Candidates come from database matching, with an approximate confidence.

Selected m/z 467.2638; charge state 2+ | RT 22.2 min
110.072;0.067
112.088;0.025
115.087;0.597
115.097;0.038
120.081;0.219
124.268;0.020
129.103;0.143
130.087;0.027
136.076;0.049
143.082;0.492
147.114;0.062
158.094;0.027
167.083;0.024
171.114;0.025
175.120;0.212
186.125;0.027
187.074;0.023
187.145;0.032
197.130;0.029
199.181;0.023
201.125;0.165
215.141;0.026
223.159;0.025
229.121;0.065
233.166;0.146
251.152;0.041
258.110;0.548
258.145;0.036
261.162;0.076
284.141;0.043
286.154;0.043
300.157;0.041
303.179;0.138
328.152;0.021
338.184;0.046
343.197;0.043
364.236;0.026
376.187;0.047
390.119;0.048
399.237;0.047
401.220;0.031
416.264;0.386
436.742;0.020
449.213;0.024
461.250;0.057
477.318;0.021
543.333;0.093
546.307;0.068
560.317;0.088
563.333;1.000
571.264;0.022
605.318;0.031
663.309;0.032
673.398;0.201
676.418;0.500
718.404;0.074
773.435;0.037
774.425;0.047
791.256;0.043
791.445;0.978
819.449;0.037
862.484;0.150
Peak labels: 563.333 y4 | 791.445 y6 | 115.087 a2 | 258.110 b3 | 676.418 y5 | 143.082 b2 | 416.264 y3 | 120.081 imm. F | 175.120 y1 | 201.125 int(DL-CO) | 862.484 y7 | 233.166 int(LF-CO) | 303.179 y2 | 261.162 int(LF) | 546.307 y4-NH3 | 229.121 int(DL) | 399.237 y3-NH3 | 376.187 int(DLF) | 774.425 y6-NH3 | 286.154 y2-NH3 | 300.157 int(ADL) | 773.435 y6-H2O | 158.094 y1-NH3 | 112.088 imm. R-NH3 | 187.074 int(AD)
Likeliest peptide: AADLFLQR
Confidence: 0.99
Runners-up: -
Chemical formula: C42H68N12O12; Error: +5.4 ppm; Share of listed intensity explained: 78%; Bonds covered: 7 of 7; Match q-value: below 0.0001

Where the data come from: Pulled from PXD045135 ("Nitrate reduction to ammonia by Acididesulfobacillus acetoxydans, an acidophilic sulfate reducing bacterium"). Organism(s): Acididesulfobacillus acetoxydans. Experimental condition: strain: DSM 29876; material: cells; medium: anoxic basal medium with glycerol and yeast extract; time: mid-exponential phase; treatment: nitrate as electron acceptor (20 mM nitrate). Digestion was done with trypsin. Instrument: Orbitrap Exploris 480 (fragmentation by HCD).